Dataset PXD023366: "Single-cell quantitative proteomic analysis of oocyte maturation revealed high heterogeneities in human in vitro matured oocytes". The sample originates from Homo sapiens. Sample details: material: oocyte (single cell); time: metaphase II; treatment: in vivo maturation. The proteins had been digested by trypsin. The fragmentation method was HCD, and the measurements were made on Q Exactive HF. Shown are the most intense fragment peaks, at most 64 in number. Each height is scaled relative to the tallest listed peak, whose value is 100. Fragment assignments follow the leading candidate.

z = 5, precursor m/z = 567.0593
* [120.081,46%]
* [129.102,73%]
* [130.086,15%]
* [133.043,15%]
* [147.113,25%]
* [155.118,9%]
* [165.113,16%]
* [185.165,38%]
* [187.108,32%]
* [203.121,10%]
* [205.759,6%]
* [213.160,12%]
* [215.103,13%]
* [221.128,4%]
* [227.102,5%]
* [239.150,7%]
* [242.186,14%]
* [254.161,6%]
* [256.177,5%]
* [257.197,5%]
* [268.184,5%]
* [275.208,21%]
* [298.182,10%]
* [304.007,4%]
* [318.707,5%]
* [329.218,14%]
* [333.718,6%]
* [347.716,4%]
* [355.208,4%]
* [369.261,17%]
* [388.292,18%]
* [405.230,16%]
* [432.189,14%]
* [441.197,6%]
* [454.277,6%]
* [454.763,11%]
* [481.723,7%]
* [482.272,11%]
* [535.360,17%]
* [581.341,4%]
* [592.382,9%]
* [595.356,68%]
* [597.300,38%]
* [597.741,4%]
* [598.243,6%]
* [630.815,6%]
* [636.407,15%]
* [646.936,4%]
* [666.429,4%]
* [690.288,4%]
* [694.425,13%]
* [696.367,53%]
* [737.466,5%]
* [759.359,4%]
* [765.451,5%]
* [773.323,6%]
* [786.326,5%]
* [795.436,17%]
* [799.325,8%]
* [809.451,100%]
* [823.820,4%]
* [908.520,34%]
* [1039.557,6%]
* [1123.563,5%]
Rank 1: not identified